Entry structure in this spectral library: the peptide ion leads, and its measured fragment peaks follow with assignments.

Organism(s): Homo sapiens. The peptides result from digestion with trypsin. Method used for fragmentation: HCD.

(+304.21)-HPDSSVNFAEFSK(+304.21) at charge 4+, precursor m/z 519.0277
110.071 | 19 imm H,
120.081 | 100 imm F,
136.075 | 11,
175.119 | 8,
191.117 | 2,
193.097 | 2,
201.087 | 3 int. AE,
207.113 | 3 int. FS-CO,
227.753 | 4,
230.171 | 7,
231.112 | 4,
232.177 | 2,
233.180 | 3,
234.123 | 3 int. NF-CO,
235.107 | 2 int. FS,
241.152 | 2,
249.123 | 2,
262.118 | 3 int. NF,
269.680 | 3 y2^2,
305.215 | 15 tag ion,
316.206 | 2,
322.243 | 2,
323.226 | 4,
327.681 | 8 b3^2,
333.156 | 2 int. NFA,
345.212 | 8,
348.258 | 3,
360.193 | 2,
362.191 | 4 b4-H2O^2,
362.238 | 4,
371.197 | 6 b4^2,
376.253 | 4,
378.268 | 2,
388.252 | 4,
388.289 | 5,
390.304 | 8,
391.710 | 2,
396.701 | 8,
400.715 | 2,
405.707 | 22 b5-H2O^2,
406.263 | 29,
414.279 | 3 a1,
414.712 | 18 b5^2,
418.299 | 37,
419.259 | 9,
420.262 | 12,
420.305 | 2,
434.258 | 8,
441.242 | 3,
442.273 | 22 b1,
448.294 | 3,
450.248 | 7,
450.315 | 2,
451.320 | 31 y1,
455.241 | 17 b6-H2O^2,
464.246 | 11 b6^2,
474.237 | 14,
475.320 | 17,
475.357 | 3,
489.337 | 3,
491.352 | 17,
498.757 | 4,
501.335 | 8,
507.270 | 5,
512.262 | 5 b7-H2O^2,
520.765 | 2,
521.267 | 56 b7^2,
532.342 | 3,
533.328 | 2,
538.351 | 32 y2,
547.341 | 2,
548.375 | 2,
560.375 | 5,
577.328 | 4,
580.804 | 4,
590.347 | 2,
594.800 | 14 b8^2,
600.263 | 3 int. PDSSVN,
608.602 | 2,
608.850 | 2,
610.105 | 3,
630.319 | 3 b9^2,
631.409 | 5,
645.424 | 3,
654.352 | 3 b3,
677.394 | 2,
685.419 | 9 y3,
690.412 | 2,
747.328 | 2,
752.401 | 4,
757.420 | 2,
759.467 | 2,
760.429 | 2,
761.435 | 4,
796.454 | 3 y4-H2O,
810.404 | 3 b5-H2O,
814.461 | 4 y4,
828.417 | 2 b5,
927.483 | 4 b6,
1041.529 | 4 b7
Confidence in the match: high

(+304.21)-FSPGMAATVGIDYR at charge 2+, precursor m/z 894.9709
110.071 | 5,
112.087 | 1 imm R-NH3,
115.087 | 2,
116.071 | 1,
120.081 | 1 imm F,
136.076 | 7 imm Y,
155.082 | 2 int. PG,
157.109 | 1 y1-H2O,
158.092 | 4 y1-NH3,
159.091 | 1,
175.119 | 19 y1,
180.981 | 2,
187.071 | 1,
206.092 | 3,
226.119 | 2,
230.172 | 5,
232.178 | 2,
233.180 | 5,
242.114 | 1 int. SPG,
251.103 | 2 int. DY-CO,
258.145 | 1 int. TVG,
279.098 | 1 int. DY,
286.122 | 1 int. PGM,
305.215 | 12 tag ion,
321.156 | 7 y2-NH3,
338.182 | 100 y2,
348.166 | 1,
357.158 | 2 int. PGMA,
375.170 | 1 int. MAAT,
388.289 | 2,
390.306 | 1,
412.718 | 1,
418.298 | 3,
424.288 | 11 a1,
428.196 | 2 int. PGMAA,
434.257 | 2,
436.181 | 4 y3-NH3,
448.237 | 5,
451.322 | 7,
452.284 | 21 b1,
453.208 | 2 y3,
483.756 | 2,
511.233 | 3,
511.319 | 4 a2,
521.303 | 2 b2-H2O,
529.242 | 1 int. PGMAAT,
539.316 | 17 b2,
580.363 | 2,
610.301 | 2,
616.273 | 1,
623.314 | 5 y5,
628.310 | 1,
651.396 | 3,
667.320 | 2,
685.332 | 1,
693.390 | 6 b4,
722.384 | 3 y6,
796.441 | 3,
806.405 | 1 b5-H2O,
823.421 | 3 y7,
824.431 | 9 b5,
913.437 | 3,
965.502 | 5 y9,
966.506 | 6 b7,
1049.537 | 2 b8-H2O,
1067.549 | 4 b8,
1096.541 | 1 y10,
1153.564 | 3 y11,
1166.620 | 1 b9,
1223.634 | 3 b10,
1232.593 | 1 y12-H2O,
1233.587 | 2 y12-NH3,
1250.617 | 17 y12,
1290.622 | 3,
1291.613 | 4,
1296.632 | 1,
1297.618 | 1,
1319.643 | 1 y13-H2O,
1320.616 | 2 y13-NH3,
1337.647 | 11 y13,
1355.672 | 2,
1451.750 | 4 b12,
1484.720 | 3,
1542.712 | 1,
1556.742 | 3,
1557.753 | 3,
1559.754 | 2,
1583.759 | 2,
1588.777 | 2,
1609.775 | 3,
1610.771 | 7,
1614.787 | 2,
1616.801 | 3,
1626.793 | 9,
1627.791 | 26,
1628.789 | 43,
1631.803 | 11,
1632.803 | 13,
1633.807 | 14,
1656.769 | 2
Confidence in the match: high